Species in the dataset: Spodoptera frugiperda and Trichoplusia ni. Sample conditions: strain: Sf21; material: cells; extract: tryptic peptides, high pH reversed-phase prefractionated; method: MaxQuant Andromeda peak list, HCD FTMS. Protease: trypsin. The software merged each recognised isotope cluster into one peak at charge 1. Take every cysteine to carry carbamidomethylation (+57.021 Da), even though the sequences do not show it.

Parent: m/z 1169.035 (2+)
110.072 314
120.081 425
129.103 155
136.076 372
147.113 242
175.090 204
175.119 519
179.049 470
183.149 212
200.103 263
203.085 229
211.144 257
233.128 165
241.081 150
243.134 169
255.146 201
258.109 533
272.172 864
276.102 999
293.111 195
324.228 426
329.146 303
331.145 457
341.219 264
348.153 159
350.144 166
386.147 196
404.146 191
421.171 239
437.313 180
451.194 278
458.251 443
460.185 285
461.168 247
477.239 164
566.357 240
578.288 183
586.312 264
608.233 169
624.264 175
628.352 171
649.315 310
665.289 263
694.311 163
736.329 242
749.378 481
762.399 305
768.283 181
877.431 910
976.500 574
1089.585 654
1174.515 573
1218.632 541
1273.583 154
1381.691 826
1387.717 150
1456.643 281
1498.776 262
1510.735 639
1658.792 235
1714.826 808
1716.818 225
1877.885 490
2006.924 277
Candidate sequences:
* MAQEYGFEYELVQYQWPR | 99%
PTMs: none
Calculated mass: 2336.0572 Da
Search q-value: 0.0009
Observed mass: 2336.055 Da
Explained peaks:
110.072 314 n/a
120.081 425 imm. F
129.103 155 n/a
136.076 372 imm. Y
147.113 242 n/a
175.090 204 a2
175.119 519 y1
179.049 470 n/a
183.149 212 n/a
200.103 263 internal AQ
203.085 229 b2
211.144 257 n/a
233.128 165 n/a
241.081 150 n/a
243.134 169 internal EL
255.146 201 y2-17
258.109 533 internal QE
272.172 864 y2
276.102 999 n/a
293.111 195 internal EY
324.228 426 n/a
329.146 303 internal AQE
331.145 457 b3
341.219 264 internal LVQ
348.153 159 n/a
350.144 166 n/a
386.147 196 n/a
404.146 191 n/a
421.171 239 internal QEY
437.313 180 n/a
451.194 278 n/a
458.251 443 y3
460.185 285 b4
461.168 247 n/a
477.239 164 n/a
566.357 240 n/a
578.288 183 n/a
586.312 264 y4
608.233 169 n/a
624.264 175 n/a
628.352 171 n/a
649.315 310 n/a
665.289 263 n/a
694.311 163 n/a
736.329 242 n/a
749.378 481 y5
762.399 305 n/a
768.283 181 n/a
877.431 910 y6
976.500 574 y7
1089.585 654 y8
1174.515 573 n/a
1218.632 541 y9
1273.583 154 n/a
1381.691 826 y10
1387.717 150 n/a
1456.643 281 n/a
1498.776 262 n/a
1510.735 639 y11
1658.792 235 n/a
1714.826 808 y13
1716.818 225 n/a
1877.885 490 y14
2006.924 277 y15